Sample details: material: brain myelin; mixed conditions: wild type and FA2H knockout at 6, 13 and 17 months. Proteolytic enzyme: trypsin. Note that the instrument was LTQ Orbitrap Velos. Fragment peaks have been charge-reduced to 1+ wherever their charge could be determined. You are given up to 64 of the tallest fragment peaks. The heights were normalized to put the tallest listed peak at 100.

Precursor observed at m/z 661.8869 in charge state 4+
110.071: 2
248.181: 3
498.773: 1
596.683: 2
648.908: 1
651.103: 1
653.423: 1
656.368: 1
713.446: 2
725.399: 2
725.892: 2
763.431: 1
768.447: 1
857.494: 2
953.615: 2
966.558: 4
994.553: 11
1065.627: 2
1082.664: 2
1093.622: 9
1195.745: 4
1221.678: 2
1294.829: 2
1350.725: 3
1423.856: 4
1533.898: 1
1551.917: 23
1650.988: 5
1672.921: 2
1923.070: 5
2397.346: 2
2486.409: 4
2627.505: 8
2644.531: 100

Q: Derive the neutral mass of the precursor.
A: 2643.518 Da [(m/z − 1.00728) × 4].

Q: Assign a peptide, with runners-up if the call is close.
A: (tmt)-LASELNHVQEVLEGYK(tmt)K(tmt), probability 0.99

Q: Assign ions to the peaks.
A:
- 110.071: immonium H
- 596.683: y11(3+)
- 725.399: b11(2+)
- 857.494: b6
- 953.615: y4
- 966.558: a7
- 994.553: b7
- 1065.627: y5-NH3
- 1082.664: y5
- 1093.622: b8
- 1195.745: y6
- 1221.678: b9
- 1350.725: b10
- 1423.856: y8
- 1533.898: y9-H2O
- 1551.917: y9
- 1650.988: y10
- 2644.531: precursor

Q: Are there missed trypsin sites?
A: It contains 1, located after K16.

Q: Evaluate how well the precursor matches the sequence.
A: Calculation gives m/z 661.8874, hence an error of -0.7 ppm.

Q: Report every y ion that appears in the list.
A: y4, y5, y6, y8, y9, y10 and y11.